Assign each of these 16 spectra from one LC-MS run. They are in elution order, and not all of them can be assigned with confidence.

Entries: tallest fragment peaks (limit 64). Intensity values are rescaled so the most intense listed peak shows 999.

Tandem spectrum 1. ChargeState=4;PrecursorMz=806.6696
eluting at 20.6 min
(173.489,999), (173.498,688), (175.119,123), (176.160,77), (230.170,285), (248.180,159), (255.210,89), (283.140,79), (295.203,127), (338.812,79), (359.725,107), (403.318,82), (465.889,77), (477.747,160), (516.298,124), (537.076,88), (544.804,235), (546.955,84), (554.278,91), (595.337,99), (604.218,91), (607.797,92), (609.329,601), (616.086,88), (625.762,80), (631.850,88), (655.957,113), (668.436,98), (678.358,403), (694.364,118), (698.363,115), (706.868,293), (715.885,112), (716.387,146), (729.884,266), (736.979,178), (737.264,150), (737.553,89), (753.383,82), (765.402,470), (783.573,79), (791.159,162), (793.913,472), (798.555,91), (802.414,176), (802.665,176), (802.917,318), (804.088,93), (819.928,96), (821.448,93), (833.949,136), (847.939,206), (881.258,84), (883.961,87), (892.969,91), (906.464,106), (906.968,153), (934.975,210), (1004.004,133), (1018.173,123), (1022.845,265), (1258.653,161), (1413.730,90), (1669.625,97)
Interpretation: (+229.16)-GESGNK(+229.16)GEP(+15.99)GAAGPQGPP(+15.99)GPSGEEGK(+229.16)R
Certainty: moderate, 65%
Competing matches: (+229.16)-GESGNK(+229.16)GEP(+15.99)GAAGPQGPPGP(+15.99)SGEEGK(+229.16)R [very weak, 5%]; none of these [very weak, 30%]
Matched peaks for the leading candidate: y(1) (175.119); y(3)++ (295.203); y(4)++ (359.725); y(10) (1258.653); y(11)++ (678.358); y(12)++ (706.868); y(15)++ (847.939); y(19)++ (1004.004); b(6)++ (516.298); b(7)++ (544.804); b(8)++ (609.329); b(10)++ (694.364); b(11)++ (729.884); b(12)++ (765.402); b(13)++ (793.913); b(15)++ (906.464); b(16)++ (934.975); y(12)-NH3++ (698.363); precursor-NH3++++ (802.414); internal GPQ (283.140); intact tag (230.170); precursor-NH3++++ isotope (802.665); precursor-NH3++++ 2nd isotope (802.917); b(15)++ isotope (906.968)

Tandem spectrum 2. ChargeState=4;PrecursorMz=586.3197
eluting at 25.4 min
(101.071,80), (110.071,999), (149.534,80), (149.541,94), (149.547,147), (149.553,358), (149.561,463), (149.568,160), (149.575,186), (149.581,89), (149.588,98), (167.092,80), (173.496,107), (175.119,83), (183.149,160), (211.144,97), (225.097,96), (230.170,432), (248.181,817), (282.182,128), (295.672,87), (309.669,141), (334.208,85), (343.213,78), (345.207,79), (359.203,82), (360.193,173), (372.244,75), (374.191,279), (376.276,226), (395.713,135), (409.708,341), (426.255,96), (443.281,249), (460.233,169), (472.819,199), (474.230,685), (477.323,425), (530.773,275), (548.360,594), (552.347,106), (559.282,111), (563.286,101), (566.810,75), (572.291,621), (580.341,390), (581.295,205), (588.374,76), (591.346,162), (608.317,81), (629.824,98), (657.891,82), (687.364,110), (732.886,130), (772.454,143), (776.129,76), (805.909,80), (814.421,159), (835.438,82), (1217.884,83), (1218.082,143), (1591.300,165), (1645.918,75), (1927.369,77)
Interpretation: (+229.16)-GHH(+57.02)EAELTPLAQSHATK(+229.16)
Certainty: weak, 40%
Competing matches: (+229.16)-GH(+57.02)HEAELTPLAQSHATK(+229.16) [very weak, 30%]; none of these [very weak, 30%]
Matched peaks for the leading candidate: y(1) (376.276); y(2) (477.323); y(3) (548.360); y(4)++ (343.213); y(5) (772.454); y(9)++ (591.346); b(3)++ (309.669); b(4)++ (374.191); b(5)++ (409.708); b(6)++ (474.230); b(7)++ (530.773); b(8)++ (581.295); b(9)++ (629.824); y(4)-H2O++ (334.208); b(8)-H2O++ (572.291); internal PL-CO (183.149); internal PL (211.144); internal SH (225.097); internal PLA (282.182); Q immonium (101.071); H immonium (110.071); intact tag (230.170)

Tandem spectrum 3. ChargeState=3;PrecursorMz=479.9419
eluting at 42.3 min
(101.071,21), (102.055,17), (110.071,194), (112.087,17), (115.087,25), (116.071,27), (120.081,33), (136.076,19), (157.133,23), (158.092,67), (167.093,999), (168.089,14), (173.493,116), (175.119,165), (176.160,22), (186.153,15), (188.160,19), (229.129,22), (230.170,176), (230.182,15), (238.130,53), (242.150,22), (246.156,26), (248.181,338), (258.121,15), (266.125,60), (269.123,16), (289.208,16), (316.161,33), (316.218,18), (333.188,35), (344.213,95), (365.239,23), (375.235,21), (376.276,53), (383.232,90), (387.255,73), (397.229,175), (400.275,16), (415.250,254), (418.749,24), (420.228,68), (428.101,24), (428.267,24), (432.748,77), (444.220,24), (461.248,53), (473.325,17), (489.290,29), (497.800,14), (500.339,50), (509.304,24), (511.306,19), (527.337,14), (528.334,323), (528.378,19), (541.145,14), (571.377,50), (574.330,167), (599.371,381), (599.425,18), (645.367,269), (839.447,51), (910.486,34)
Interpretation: (+229.16)-NALAH(+57.02)ALQSAR
Certainty: strong, 90%
Chemical formula: C58[13C]4H105N20[15N]O18
Calculated monoisotopic mass: 1436.8051 Da
Stretches of unproven order: none
Matched peaks: y(1) (175.119); y(2) (246.156); y(3) (333.188); y(4) (461.248); y(5) (574.330); y(6) (645.367); y(7) (839.447); y(7)++ (420.228); y(8) (910.486); b(1) (344.213); b(2) (415.250); b(3) (528.334); b(4) (599.371); b(5)++ (397.229); b(6)++ (432.748); b(7)++ (489.290); y(1)-NH3 (158.092); y(2)-NH3 (229.129); y(3)-NH3 (316.161); y(4)-NH3 (444.220); b(3)-NH3 (511.306); a(1) (316.218); a(2) (387.255); a(3) (500.339); a(4) (571.377); internal AH(+57.02)-CO (238.130); internal LQ (242.150); internal AH(+57.02) (266.125); Q immonium (101.071); H immonium (110.071); R-NH3 immonium (112.087); intact tag (230.170)

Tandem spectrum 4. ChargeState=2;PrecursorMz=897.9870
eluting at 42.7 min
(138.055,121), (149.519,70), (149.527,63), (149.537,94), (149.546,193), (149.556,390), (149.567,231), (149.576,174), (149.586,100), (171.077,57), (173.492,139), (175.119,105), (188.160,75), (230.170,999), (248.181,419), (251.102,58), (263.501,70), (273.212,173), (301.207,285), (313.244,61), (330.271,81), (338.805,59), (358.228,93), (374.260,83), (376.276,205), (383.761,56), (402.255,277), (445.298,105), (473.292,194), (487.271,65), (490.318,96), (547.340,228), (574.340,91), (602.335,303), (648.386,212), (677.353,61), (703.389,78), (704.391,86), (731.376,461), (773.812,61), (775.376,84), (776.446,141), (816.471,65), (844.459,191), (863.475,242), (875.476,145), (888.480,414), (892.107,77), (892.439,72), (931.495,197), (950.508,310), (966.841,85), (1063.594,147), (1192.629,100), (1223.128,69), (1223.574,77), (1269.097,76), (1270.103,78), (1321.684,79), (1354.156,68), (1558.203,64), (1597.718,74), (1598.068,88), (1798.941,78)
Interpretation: (+229.16)-ATAEEISSQTGNK(+229.16) via the M+1 peak
Certainty: very strong, 99%
Chemical formula: C69[13C]8H130N18[15N]2O28
Calculated monoisotopic mass: 1792.9573 Da
Stretches of unproven order: none
Matched peaks: y(1) (376.276); y(2) (490.318); y(3) (547.340); y(4) (648.386); y(5) (776.446); y(6) (863.475); y(7) (950.508); y(8) (1063.594); y(9) (1192.629); y(10) (1321.684); b(1) (301.207); b(2) (402.255); b(3) (473.292); b(4) (602.335); b(5) (731.376); b(6) (844.459); b(7) (931.495); a(1) (273.212); a(2) (374.260); a(3) (445.298); a(4) (574.340); a(6) (816.471); precursor-H2O++ (888.480); intact tag (230.170)

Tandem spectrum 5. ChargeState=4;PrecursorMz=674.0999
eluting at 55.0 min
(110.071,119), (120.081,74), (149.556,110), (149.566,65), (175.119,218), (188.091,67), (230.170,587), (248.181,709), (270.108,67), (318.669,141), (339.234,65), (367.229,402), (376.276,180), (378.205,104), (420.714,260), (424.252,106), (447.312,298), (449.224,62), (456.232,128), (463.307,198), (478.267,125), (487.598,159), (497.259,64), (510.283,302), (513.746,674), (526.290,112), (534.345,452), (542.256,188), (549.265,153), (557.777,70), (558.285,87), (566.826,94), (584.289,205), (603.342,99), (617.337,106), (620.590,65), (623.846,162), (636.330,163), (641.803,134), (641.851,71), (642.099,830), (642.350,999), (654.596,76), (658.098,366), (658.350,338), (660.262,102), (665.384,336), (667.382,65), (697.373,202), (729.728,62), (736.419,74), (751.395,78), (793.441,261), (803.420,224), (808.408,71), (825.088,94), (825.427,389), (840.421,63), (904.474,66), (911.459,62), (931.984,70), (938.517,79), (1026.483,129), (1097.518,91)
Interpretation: (+229.16)-HPGDFGADAQGAM(+15.99)SK(+229.16)ALELFR via the M+1 peak
Certainty: moderate, 75%
Competing matches: none of these [very weak, 25%]
Matched peaks: y(1) (175.119); b(1) (367.229); b(4) (636.330); b(4)++ (318.669); b(6) (840.421); b(6)++ (420.714); b(7) (911.459); b(7)++ (456.232); b(8) (1026.483); b(8)++ (513.746); b(9) (1097.518); b(9)++ (549.265); b(11)++ (641.803); a(1) (339.234); internal PGD (270.108); H immonium (110.071); F immonium (120.081); intact tag (230.170)

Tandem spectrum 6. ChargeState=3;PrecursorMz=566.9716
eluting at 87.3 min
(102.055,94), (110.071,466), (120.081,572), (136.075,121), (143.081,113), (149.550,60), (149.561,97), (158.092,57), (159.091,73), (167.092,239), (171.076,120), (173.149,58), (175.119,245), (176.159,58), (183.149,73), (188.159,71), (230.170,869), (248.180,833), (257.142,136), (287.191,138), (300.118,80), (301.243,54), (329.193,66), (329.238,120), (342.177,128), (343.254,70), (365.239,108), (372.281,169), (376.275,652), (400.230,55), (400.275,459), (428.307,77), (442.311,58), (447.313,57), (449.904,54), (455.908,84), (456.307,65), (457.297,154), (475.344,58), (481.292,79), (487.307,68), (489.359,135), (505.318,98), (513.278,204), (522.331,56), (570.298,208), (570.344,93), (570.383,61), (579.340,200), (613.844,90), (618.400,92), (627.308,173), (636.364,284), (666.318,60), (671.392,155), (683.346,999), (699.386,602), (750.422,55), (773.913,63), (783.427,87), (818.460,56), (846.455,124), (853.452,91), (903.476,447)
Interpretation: (+229.16)-GIP(+15.99)GEFGLP(+15.99)GP(+15.99)AGPR
Certainty: moderate, 70%
Competing matches: none of these [very weak, 30%]
Matched peaks: y(1) (175.119); y(3) (329.193); y(4) (400.230); y(5) (513.278); y(5)++ (257.142); y(6) (570.298); y(7) (683.346); y(7)++ (342.177); y(9) (853.452); b(1) (287.191); b(2) (400.275); b(4) (570.344); b(5) (699.386); b(6) (846.455); b(7) (903.476); y(1)-NH3 (158.092); y(7)-NH3 (666.318); a(2) (372.281); a(5) (671.392); a(6) (818.460); internal P(+15.99)G-CO (143.081); internal P(+15.99)G (171.076); internal P(+15.99)GE (300.118); E immonium (102.055); F immonium (120.081); intact tag (230.170)

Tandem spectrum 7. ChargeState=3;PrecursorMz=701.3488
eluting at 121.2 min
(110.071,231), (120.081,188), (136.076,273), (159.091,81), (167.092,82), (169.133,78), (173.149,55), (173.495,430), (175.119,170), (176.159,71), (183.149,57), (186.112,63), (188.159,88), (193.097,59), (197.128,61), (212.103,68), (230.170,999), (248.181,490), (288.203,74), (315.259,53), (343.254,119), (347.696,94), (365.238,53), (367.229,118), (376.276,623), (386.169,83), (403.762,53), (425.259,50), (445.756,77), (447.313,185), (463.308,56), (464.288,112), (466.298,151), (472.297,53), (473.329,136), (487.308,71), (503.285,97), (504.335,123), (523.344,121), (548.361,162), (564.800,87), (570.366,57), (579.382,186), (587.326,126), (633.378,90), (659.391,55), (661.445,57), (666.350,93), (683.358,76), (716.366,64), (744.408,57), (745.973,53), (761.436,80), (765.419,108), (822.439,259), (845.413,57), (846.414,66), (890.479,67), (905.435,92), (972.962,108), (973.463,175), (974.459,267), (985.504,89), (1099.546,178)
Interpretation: (+229.16)-LEDEEEMNAELTAK(+229.16) with a sodium ion in place of a proton (+21.982 Da); the site is not settled
Certainty: strong, 90%
Matched peaks: y(1) (376.276); y(2) (447.313); y(3) (548.361); y(4) (661.445); y(8)++ (564.800); b(1) (343.254); b(2) (472.297); b(3) (587.326); b(4) (716.366); b(5) (845.413); b(6) (974.459); a(1) (315.259); intact tag (230.170)

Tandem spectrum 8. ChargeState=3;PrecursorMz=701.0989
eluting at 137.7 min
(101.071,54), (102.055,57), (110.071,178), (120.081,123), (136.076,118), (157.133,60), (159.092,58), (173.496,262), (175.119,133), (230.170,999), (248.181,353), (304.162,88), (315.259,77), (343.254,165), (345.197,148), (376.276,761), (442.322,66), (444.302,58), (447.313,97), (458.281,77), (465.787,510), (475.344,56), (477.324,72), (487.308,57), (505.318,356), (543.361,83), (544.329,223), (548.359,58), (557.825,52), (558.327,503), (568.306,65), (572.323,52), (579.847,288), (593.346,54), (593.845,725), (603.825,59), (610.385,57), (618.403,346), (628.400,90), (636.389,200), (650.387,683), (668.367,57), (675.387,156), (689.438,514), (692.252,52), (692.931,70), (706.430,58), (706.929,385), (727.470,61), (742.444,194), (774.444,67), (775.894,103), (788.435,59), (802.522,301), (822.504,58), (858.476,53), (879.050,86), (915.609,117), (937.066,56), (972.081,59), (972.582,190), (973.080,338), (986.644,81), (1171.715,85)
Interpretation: (+229.16)-DIK(+229.16)N(+0.98)GQALLALEK(+229.16)
Certainty: very strong, 99%
Chemical formula: C86[13C]12H168N19[15N]3O27
Calculated monoisotopic mass: 2100.2763 Da
Stretches of unproven order: K3-N4, G5-Q6
Matched peaks: y(1) (376.276); y(2) (505.318); y(3) (618.403); y(4) (689.438); y(5) (802.522); y(6) (915.609); y(7) (986.644); y(9) (1171.715); y(11)++ (822.504); y(12)++ (879.050); b(1) (345.197); b(2) (458.281); b(4)++ (465.787); b(6)++ (558.327); b(7)++ (593.845); b(8)++ (650.387); b(9)++ (706.929); b(10)++ (742.444); y(2)-H2O (487.308); Q immonium (101.071); E immonium (102.055); intact tag (230.170)

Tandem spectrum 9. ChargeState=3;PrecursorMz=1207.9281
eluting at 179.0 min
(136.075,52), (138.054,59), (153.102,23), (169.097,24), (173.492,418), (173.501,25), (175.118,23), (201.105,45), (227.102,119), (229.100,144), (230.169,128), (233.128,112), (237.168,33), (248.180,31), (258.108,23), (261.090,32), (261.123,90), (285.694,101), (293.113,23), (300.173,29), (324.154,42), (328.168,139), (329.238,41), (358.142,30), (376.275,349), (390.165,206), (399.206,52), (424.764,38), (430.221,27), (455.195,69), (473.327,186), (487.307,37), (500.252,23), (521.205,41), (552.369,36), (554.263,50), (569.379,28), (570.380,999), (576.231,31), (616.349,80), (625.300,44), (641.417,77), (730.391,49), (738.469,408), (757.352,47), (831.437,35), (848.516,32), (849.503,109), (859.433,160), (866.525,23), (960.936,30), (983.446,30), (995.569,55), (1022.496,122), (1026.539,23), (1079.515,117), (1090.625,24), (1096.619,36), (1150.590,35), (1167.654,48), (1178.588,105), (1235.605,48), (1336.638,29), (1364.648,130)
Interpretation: (+229.16)-VSAENEYGVGEPYEMPEPM(+15.99)VATEQPAPPK(+229.16) via the M+1 peak
Certainty: weak, 45%
Competing matches: (+229.16)-VSAENEYGVGEPYEM(+15.99)PEPMVATEQPAPPK(+229.16) via the M+1 peak [very weak, 35%]; (+229.16)-VSAENEYGVGEP(+15.99)YEMPEPMVATEQPAPPK(+229.16) via the M+1 peak [very weak, 5%]; (+229.16)-VSAENEYGVGEPYEMP(+15.99)EPMVATEQPAPPK(+229.16) via the M+1 peak [very weak, 5%]
Matched peaks for the leading candidate: y(1) (376.275); y(2) (473.327); y(2)++ (237.168); y(3) (570.380); y(3)++ (285.694); y(4) (641.417); y(5) (738.469); y(6) (866.525); y(7) (995.569); y(8) (1096.619); y(9) (1167.654); b(1) (329.238); b(3) (487.307); b(4) (616.349); b(5) (730.391); b(6) (859.433); b(7) (1022.496); b(8) (1079.515); b(9) (1178.588); b(10) (1235.605); b(11) (1364.648); y(3)-H2O (552.369); y(6)-NH3 (849.503); a(6) (831.437); a(9) (1150.590); internal PA (169.097); internal MP-CO (201.105); internal EP (227.102); internal MP (229.100); internal PY-CO (233.128); internal EQ (258.108); internal EM (261.090); internal PY (261.123); internal EY (293.113); internal PEP (324.154); internal EMP (358.142); internal EPY (390.165); internal MPEP (455.195); internal PYEM (521.205); Y immonium (136.075); intact tag (230.169)

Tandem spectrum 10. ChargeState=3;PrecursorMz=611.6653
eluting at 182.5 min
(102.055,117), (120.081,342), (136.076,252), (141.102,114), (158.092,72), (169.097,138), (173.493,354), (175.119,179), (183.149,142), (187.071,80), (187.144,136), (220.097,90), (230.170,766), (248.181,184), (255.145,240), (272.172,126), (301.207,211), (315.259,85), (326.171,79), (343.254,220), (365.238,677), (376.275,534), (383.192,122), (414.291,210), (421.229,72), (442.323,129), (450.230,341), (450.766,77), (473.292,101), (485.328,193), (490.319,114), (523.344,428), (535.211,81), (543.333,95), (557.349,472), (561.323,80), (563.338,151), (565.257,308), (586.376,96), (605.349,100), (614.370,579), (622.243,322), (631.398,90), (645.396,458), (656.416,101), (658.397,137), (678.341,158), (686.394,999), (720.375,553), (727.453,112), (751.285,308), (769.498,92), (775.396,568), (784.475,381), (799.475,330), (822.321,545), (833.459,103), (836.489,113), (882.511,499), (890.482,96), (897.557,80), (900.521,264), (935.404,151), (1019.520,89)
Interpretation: (+229.16)-FK(+100.02)DLGEQYFK(+229.16)
Certainty: strong, 90%
Chemical formula: C81[13C]8H131N15[15N]2O24
Calculated monoisotopic mass: 1831.9762 Da
Stretches of unproven order: F1-K2, Q7-Y8
Matched peaks: y(1) (376.275); y(2) (523.344); b(2) (605.349); b(3) (720.375); b(4) (833.459); b(5) (890.482); b(6) (1019.520); E immonium (102.055); F immonium (120.081); Y immonium (136.076); intact tag (230.170)

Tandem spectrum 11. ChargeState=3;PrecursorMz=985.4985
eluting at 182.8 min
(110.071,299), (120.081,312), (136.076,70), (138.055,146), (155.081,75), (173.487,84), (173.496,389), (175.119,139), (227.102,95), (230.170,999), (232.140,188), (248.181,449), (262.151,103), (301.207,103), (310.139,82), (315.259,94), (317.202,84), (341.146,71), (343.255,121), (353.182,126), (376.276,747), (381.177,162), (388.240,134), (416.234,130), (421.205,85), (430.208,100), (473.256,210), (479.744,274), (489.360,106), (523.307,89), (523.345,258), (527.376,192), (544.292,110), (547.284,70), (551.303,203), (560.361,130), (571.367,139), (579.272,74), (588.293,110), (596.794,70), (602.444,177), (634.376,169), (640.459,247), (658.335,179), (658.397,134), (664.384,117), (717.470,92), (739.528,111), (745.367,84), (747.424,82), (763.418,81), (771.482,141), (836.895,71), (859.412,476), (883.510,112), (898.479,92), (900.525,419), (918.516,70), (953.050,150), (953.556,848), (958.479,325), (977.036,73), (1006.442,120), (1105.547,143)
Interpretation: (+229.16)-LLDSLEPPGEPGPSTNITENDTVDGR via the M+2 peak
Certainty: strong, 90%
Chemical formula: C122[13C]4H203N32[15N]O48
Calculated monoisotopic mass: 2951.4563 Da
Stretches of unproven order: L2-D3, P7-E10, P11-I17, T18-D21, T22-D24
Matched peaks: y(1) (175.119); y(2) (232.140); y(5) (547.284); y(9) (1006.442); y(16)++ (836.895); b(1) (343.255); b(3) (571.367); b(4) (658.397); b(5) (771.482); b(6) (900.525); a(1) (315.259); intact tag (230.170)

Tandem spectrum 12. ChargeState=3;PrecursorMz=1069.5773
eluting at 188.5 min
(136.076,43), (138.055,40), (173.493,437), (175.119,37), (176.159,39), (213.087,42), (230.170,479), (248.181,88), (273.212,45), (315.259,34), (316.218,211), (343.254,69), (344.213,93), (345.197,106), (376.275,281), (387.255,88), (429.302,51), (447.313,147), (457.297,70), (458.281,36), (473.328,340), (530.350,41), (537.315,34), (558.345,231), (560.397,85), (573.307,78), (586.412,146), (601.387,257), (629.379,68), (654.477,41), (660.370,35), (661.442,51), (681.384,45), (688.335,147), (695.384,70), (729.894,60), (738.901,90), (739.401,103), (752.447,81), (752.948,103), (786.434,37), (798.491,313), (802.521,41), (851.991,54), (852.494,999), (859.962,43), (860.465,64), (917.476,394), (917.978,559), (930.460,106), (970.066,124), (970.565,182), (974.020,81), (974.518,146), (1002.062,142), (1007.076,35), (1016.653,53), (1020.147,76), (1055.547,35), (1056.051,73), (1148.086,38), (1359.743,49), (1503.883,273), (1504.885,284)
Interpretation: (+229.16)-VEK(+229.16)EETSGASIEDIYAN(+0.98)IPDLPK(+229.16)
Certainty: moderate, 65%
Competing matches: (+229.16)-VEK(+229.16)EETSGASIEDIYANIPDLPK(+229.16) via the M+1 peak [very weak, 25%]
Matched peaks for the leading candidate: y(1) (376.275); y(2) (473.328); y(3) (586.412); y(5) (798.491); b(2) (458.281); b(5)++ (537.315); b(9)++ (695.384); b(10)++ (738.901); b(12)++ (859.962); b(13)++ (917.476); b(14)++ (974.020); b(15)++ (1055.547); b(10)-H2O++ (729.894); b(11)-H2O++ (786.434); Y immonium (136.076); intact tag (230.170); b(10)++ isotope (739.401); b(12)++ isotope (860.465); b(13)++ isotope (917.978); b(14)++ isotope (974.518); b(15)++ isotope (1056.051)

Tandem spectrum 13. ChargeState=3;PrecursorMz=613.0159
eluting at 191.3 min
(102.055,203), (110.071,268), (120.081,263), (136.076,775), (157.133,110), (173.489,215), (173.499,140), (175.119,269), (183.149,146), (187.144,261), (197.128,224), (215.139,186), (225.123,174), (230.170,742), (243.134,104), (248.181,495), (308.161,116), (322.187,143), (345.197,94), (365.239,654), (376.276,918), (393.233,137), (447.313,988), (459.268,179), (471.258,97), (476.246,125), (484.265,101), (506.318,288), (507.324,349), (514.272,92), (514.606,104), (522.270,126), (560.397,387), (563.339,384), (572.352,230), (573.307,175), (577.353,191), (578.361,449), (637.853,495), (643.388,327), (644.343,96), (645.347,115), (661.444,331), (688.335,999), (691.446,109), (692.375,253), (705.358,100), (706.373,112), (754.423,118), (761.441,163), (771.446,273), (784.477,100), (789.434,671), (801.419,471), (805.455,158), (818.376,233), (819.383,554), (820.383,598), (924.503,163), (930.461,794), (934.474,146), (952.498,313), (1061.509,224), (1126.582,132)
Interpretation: (+229.16)-YLGPEYLQAIANVR via the M+1 peak
Certainty: strong, 90%
Chemical formula: C82[13C]4H135N20[15N]O23
Calculated monoisotopic mass: 1835.0144 Da
Stretches of unproven order: P4-E5, A11-V13
Matched peaks: y(1) (175.119); y(4) (459.268); y(5) (572.352); y(6) (643.388); y(7) (771.446); b(1) (393.233); b(2) (506.318); b(3) (563.339); b(5) (789.434); b(6) (952.498); y(7)-NH3 (754.423); a(1) (365.239); a(5) (761.441); a(6) (924.503); E immonium (102.055); Y immonium (136.076); intact tag (230.170); b(2) isotope (507.324)

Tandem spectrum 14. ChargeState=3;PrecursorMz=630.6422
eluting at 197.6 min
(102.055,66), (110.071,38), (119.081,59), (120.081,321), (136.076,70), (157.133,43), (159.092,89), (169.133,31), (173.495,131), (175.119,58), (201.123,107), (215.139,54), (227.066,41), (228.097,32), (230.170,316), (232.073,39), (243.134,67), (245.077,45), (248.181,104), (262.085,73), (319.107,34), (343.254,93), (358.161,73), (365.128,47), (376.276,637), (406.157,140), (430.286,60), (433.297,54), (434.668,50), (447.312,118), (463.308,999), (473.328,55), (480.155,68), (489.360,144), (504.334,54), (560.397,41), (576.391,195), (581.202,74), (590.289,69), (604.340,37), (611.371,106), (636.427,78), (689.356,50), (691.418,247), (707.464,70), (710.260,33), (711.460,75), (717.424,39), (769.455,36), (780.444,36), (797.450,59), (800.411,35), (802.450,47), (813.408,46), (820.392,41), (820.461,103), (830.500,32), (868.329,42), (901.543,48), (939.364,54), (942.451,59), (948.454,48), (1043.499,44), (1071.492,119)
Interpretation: TC(+57.02)GFDFTGALEDISK(+229.16)
Certainty: very strong, 99%
Chemical formula: C80[13C]4H129N18[15N]O28S
Calculated monoisotopic mass: 1888.9080 Da
Stretches of unproven order: T1-C2, F4-D5, F6-L10
Matched peaks: y(1) (376.276); y(2) (463.308); y(3) (576.391); y(4) (691.418); y(5) (820.461); b(2) (262.085); b(3) (319.107); b(5) (581.202); y(5)-H2O (802.450); b(6)-H2O (710.260); b(8)-H2O (868.329); b(9)-H2O (939.364); internal IS (201.123); internal LE-CO (215.139); internal ED-H2O (227.066); internal LE (243.134); internal ED (245.077); internal LED (358.161); internal C(+57.02)GF (365.128); internal C(+57.02)GFD (480.155); E immonium (102.055); F immonium (120.081); intact tag (230.170)

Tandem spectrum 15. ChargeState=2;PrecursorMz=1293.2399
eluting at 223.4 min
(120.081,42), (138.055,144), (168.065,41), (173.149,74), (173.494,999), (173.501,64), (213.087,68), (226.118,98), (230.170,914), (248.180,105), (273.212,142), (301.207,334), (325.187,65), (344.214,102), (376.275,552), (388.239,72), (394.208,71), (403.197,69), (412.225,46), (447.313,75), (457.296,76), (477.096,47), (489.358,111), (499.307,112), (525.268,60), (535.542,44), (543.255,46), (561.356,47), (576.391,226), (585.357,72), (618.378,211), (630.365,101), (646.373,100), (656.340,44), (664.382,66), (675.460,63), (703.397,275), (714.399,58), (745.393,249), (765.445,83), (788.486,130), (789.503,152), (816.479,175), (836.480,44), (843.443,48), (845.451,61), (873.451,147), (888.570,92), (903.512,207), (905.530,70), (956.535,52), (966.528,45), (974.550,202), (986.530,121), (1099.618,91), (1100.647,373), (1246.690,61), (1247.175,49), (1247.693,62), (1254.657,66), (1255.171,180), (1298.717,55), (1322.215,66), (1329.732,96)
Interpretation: (+229.16)-APTFGISAPQVSVPDVNVSLK(+229.16) via the M+1 peak
Certainty: very strong, 99%
Chemical formula: C112[13C]8H196N26[15N]2O34
Calculated monoisotopic mass: 2583.4678 Da
Stretches of unproven order: P2-T3, P9-V13, P14-D15
Matched peaks: y(1) (376.275); y(2) (489.358); y(3) (576.391); y(4) (675.460); y(5) (789.503); y(6) (888.570); y(8) (1100.647); b(1) (301.207); b(3) (499.307); b(4) (646.373); b(5) (703.397); b(6) (816.479); b(7) (903.512); b(8) (974.550); b(8)-H2O (956.535); a(1) (273.212); a(4) (618.378); a(6) (788.486); internal PQV (325.187); internal PTFG (403.197); internal PDVNV (525.268); F immonium (120.081); intact tag (230.170)

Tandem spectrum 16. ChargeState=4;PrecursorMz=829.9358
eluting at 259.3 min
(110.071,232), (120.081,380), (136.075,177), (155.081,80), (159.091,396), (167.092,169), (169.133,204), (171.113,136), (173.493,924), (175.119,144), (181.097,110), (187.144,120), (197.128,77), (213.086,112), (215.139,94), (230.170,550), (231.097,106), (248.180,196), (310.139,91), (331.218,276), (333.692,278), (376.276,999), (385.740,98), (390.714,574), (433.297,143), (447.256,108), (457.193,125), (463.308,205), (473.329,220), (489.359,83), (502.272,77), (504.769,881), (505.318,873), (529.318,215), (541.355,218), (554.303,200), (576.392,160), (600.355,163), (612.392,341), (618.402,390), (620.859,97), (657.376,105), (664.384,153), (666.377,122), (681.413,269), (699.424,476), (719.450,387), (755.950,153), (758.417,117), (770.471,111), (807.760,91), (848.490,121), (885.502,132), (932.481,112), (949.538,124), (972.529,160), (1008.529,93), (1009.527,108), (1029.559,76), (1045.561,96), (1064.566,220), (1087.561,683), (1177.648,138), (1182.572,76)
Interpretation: (+229.16)-TPLASWSDPTEETGPVAGILDTETLEK(+229.16) via the M+1 peak
Certainty: very strong, 99%
Chemical formula: C141[13C]8H237N31[15N]2O51
Calculated monoisotopic mass: 3314.7175 Da
Stretches of unproven order: P2-L3, P9-I19
Matched peaks: y(1) (376.276); y(2) (505.318); y(3) (618.402); y(4) (719.450); y(5) (848.490); y(6) (949.538); y(7) (1064.566); y(8) (1177.648); b(1) (331.218); b(3) (541.355); b(4) (612.392); b(5) (699.424); b(6) (885.502); b(7) (972.529); b(8) (1087.561); b(5)-H2O (681.413); internal GP (155.081); internal PV-CO (169.133); internal VA (171.113); internal TL-CO (187.144); internal PV (197.128); internal DP (213.086); internal TL (215.139); internal TE (231.097); internal PTEE (457.193); W immonium (159.091); intact tag (230.170)

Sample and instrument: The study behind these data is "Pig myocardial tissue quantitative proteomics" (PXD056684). The sample material stems from Sus scrofa domesticus. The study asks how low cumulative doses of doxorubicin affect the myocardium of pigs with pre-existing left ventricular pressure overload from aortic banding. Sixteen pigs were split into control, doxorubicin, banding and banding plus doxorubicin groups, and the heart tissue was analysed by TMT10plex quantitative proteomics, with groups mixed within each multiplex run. Conditions of this sample: strain: Large White; material: myocardial tissue. The peptides result from digestion with trypsin. These are HCD spectra acquired on Orbitrap Fusion.